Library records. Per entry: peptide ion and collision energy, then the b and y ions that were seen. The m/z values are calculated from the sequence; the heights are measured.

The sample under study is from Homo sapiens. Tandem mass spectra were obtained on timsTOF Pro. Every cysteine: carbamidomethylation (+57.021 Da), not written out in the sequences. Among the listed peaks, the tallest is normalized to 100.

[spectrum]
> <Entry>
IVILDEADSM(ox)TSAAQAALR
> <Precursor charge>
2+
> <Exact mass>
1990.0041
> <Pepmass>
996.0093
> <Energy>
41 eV
#mass/charge Height annotation
288.203 74 y2
326.244 44 b3
359.240 42 y3
430.277 26 y4
554.355 59 b5
558.336 64 y5
629.373 59 y6
683.397 89 b6
700.410 72 y7
754.435 44 b7
787.442 100 y8
869.461 82 b8
888.490 56 y9
956.494 32 b9
1035.525 50 y10
1103.529 62 b10
1122.557 38 y11
1237.584 38 y12
1308.621 7 y13
1362.646 46 b13
1437.664 47 y14

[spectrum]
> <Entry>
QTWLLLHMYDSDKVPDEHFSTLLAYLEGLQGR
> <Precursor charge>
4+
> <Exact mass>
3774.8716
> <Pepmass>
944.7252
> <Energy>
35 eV
#mass/charge Height annotation
360.199 100 y3
473.283 73 y4
530.305 98 y5
659.347 59 y6
755.445 62 b6
772.431 53 y7
935.495 84 y8
1006.532 84 y9
1073.052 89 y19^2+
1232.700 52 y11
1377.174 8 y24^2+

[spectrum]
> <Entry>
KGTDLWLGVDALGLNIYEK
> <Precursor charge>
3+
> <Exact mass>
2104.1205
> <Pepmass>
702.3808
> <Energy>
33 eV
#mass/charge Height annotation
439.219 49 y3
475.271 66 y8^2+
485.771 25 b9^2+
543.285 31 b10^2+
552.303 53 y4
568.303 100 y10^2+
578.803 71 b11^2+
663.856 80 b13^2+
666.346 60 y5
701.362 51 b6
702.890 79 y13^2+
779.430 37 y6
814.446 45 b7
836.451 49 y7
871.467 20 b8
949.535 75 y8
970.536 72 b9
1020.572 60 y9
1085.563 68 b10
1135.599 41 y10
1156.600 56 b11
1439.789 57 b14

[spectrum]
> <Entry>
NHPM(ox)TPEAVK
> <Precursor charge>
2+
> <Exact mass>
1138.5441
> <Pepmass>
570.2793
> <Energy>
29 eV
#mass/charge Height annotation
252.109 87 b2
349.162 100 b3
543.314 76 y5
597.245 98 b5
791.397 47 y7
823.340 29 b7
888.450 88 y8
894.377 84 b8
993.446 17 b9

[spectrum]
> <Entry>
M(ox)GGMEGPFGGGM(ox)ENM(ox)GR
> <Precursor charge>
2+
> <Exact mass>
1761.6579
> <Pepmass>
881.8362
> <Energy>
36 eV
#mass/charge Height annotation
262.086 38 b3
393.126 24 b4
493.219 21 y4
522.169 23 b5
579.190 41 b6
622.261 3 y5
769.297 9 y6
823.311 19 b8
826.318 19 y7
883.340 100 y8
940.361 7 y9
1184.482 12 y11
1241.504 17 y12
1270.454 22 b13
1370.546 32 y13

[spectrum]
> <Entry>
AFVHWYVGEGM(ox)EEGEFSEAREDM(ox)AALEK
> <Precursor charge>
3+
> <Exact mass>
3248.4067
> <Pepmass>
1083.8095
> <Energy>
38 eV
#mass/charge Height annotation
276.155 71 y2
389.239 8 y3
455.240 100 b4
641.319 59 b5
804.383 56 b6
903.451 46 b7
922.419 59 y8
942.898 76 b16^2+
960.473 64 b8
1080.957 56 y19^2+
1086.454 10 b19^2+
1089.515 8 b9
1173.989 45 y21^2+
1223.523 84 y22^2+
1305.055 65 y23^2+
1398.094 45 y24^2+

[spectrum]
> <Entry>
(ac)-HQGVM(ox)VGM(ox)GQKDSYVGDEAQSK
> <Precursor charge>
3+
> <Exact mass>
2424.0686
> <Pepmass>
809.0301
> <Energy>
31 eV
#mass/charge Height annotation
234.145 82 y2
433.241 56 y4
671.798 64 b12^2+
677.310 47 y6
715.314 69 b13^2+
734.332 43 y7
796.845 62 b14^2+
833.400 100 y8
846.379 61 b15^2+
996.463 22 y9
996.925 76 b18^2+
1083.495 16 y10
1099.466 34 b10
1198.522 32 y11

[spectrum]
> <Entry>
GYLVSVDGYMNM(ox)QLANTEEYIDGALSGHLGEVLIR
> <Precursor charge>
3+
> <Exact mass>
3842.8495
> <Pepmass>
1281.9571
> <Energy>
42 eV
#mass/charge Height annotation
433.245 94 b4
619.345 92 b6
791.393 86 b8
921.491 70 y17^2+
954.457 50 b9
986.013 55 y18^2+
1093.558 100 y20^2+

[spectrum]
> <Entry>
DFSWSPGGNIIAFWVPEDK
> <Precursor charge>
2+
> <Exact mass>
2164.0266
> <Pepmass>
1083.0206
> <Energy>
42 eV
#mass/charge Height annotation
262.140 17 y2
263.103 20 b2
350.135 34 b3
391.182 26 y3
488.235 100 y4
536.214 22 b4
587.304 91 y5
623.246 68 b5
720.299 29 b6
773.383 51 y6
777.320 14 b7
920.451 2 y7
991.488 19 y8
1061.469 12 b10
1104.572 27 y9
1174.553 29 b11
1245.590 16 b12
1392.658 12 b13
1542.795 11 y14
1677.806 25 b15